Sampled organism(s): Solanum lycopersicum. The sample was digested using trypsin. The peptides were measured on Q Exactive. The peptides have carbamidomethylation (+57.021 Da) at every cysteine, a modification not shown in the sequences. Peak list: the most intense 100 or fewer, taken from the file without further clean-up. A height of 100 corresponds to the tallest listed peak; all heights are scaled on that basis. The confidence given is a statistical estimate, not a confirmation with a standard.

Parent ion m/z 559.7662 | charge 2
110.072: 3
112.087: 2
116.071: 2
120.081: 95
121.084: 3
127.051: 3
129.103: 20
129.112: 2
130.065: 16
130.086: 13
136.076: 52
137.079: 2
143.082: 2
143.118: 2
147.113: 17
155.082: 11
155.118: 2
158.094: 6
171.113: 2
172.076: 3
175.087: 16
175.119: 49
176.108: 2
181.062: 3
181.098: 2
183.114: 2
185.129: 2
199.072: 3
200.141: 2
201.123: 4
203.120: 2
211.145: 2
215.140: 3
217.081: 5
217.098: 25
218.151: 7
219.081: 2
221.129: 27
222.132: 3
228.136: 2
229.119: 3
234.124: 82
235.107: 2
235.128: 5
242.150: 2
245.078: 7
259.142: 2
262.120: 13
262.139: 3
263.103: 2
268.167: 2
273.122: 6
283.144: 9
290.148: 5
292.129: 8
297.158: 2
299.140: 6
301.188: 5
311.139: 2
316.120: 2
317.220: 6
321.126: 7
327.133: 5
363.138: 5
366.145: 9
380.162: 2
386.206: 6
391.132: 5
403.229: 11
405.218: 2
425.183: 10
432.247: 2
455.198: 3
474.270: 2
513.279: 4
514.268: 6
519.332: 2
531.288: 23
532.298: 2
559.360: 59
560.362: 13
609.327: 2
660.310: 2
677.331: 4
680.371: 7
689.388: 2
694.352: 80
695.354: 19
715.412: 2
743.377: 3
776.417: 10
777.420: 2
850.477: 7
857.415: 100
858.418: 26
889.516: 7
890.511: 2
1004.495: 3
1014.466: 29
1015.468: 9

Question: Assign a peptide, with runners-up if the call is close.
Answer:
1. NFYYQLDR - very high, 99%

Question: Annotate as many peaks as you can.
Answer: 112.09 immonium R-NH3, 120.08 immonium F, 121.08 immonium F iso1, 129.11 immonium R, 136.08 immonium Y, 137.08 immonium Y iso1, 158.09 y1-NH3, 175.12 y1, 201.12 LD-CO internal, 229.12 LD internal, 234.12 a2, 235.13 a2 iso1, 242.15 QL internal, 262.12 b2, 273.12 y2-NH3, 283.14 FY-CO internal, 290.15 y2, 292.13 YQ internal, 299.14 YY-CO internal, 311.14 FY internal, 327.13 YY internal, 386.21 y3-NH3, 403.23 y3, 425.18 b3, 513.28 y4-H2O, 514.27 y4-NH3, 531.29 y4, 677.33 y5-NH3, 694.35 y5, 695.35 y5 iso1, 857.42 y6, 858.42 y6 iso1, 1004.50 y7

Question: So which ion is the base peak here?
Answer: m/z 857.415 is assigned as y6, that is, the last 6 residues (YYQLDR), charge 1+.

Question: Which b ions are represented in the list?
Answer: b2 and b3.

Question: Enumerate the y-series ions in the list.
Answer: y1, y2, y3, y4, y5, y6 and y7.

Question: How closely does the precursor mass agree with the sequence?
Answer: From the calculated m/z, 559.7669, an error of -1.3 ppm follows.